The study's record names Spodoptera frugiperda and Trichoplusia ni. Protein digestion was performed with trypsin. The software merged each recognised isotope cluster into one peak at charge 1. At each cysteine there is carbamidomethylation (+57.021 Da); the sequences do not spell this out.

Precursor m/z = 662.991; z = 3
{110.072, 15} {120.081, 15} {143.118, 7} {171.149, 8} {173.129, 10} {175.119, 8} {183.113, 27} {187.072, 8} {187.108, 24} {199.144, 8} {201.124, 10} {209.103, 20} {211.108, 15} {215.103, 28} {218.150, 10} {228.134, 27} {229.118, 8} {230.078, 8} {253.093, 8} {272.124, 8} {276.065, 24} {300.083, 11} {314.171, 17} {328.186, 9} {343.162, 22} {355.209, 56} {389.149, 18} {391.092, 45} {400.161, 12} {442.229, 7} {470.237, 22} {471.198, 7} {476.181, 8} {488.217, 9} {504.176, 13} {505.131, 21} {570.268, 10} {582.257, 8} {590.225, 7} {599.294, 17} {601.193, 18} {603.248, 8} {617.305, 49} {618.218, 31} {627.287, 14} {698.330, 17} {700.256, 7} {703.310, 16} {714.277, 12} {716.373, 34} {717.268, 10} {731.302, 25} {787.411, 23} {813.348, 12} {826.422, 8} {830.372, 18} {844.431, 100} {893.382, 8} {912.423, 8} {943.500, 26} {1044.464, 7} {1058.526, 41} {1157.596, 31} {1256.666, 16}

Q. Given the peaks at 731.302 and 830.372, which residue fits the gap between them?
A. A residue mass of 99.068, that of valine (V), matches the observed gap of 99.070.

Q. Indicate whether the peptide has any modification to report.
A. No modifications to list.

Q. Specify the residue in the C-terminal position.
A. It is lysine (K).

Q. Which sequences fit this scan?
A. {"LNDCDIVVDVGAVFDHAK": "99%"}

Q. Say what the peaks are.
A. 110.072: Imm-H; 120.081: Imm-F; 171.149: int(VV-CO); 187.108: int(VD-CO); 199.144: int(VV); 201.124: y2-NH3; 209.103: int(HA); 211.108: b2-NH3; 215.103: int(VD); 218.150: y2; 228.134: b2; 229.118: int(DI); 230.078: int(ND); 253.093: int(DH); 272.124: int(DVG); 276.065: int(DC); 314.171: int(VVD); 328.186: int(DIV); 343.162: b3; 355.209: y3; 389.149: int(CDI); 391.092: int(DCD); 400.161: int(FDH); 470.237: y4; 471.198: int(FDHA); 488.217: int(CDIV); 504.176: int(DCDI); 505.131: int(NDCD); 590.225: a5; 599.294: y5-H2O; 601.193: b5-NH3; 617.305: y5; 618.218: b5; 703.310: a6; 714.277: b6-NH3; 716.373: y6; 731.302: b6; 787.411: y7; 813.348: b7-NH3; 826.422: y8-H2O; 830.372: b7; 844.431: y8; 943.500: y9; 1044.464: b9; 1058.526: y10; 1157.596: y11; 1256.666: y12

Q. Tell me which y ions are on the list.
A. y2, y3, y4, y5, y6, y7, y8, y9, y10, y11 and y12.